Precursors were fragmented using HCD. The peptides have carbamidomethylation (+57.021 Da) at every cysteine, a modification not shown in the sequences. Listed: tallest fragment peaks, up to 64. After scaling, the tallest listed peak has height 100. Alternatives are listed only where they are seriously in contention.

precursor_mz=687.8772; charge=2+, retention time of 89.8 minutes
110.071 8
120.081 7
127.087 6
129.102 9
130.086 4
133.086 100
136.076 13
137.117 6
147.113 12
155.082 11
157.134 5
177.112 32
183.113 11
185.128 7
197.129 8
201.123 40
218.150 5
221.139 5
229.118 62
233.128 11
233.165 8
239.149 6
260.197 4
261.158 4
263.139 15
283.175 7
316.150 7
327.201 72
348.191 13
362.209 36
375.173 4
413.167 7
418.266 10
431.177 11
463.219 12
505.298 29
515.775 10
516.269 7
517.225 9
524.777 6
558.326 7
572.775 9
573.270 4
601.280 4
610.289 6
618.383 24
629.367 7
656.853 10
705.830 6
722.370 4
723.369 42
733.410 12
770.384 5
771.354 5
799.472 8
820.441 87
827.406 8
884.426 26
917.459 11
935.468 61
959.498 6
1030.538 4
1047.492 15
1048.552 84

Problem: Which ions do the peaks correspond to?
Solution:
y1-H2O 129.102
y1-NH3 130.086
y1 147.113
y2 260.197
int IDS 316.150
y4 418.266
int IDSD 431.177
y5 505.298
y10-H2O++ 515.775
y10-NH3++ 516.269
y10++ 524.777
y6 618.383
y7 733.410
y8 820.441
y9-H2O 917.459
y9 935.468
y10-H2O 1030.538
y10 1048.552

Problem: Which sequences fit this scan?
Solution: GIRIDSDISGTLK [0.90]

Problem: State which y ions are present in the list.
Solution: y1, y2, y4, y5, y6, y7, y8, y9 and y10.

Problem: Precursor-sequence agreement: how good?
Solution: Since the calculated m/z is 687.8830, the error works out to -8.4 ppm.

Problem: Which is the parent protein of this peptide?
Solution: Protein canopy homolog 2 (CNPY2, Q9Y2B0), residues 122 to 134.

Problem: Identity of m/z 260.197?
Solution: m/z 260.197 is assigned as y2, that is, the last 2 residues (LK), charge 1+.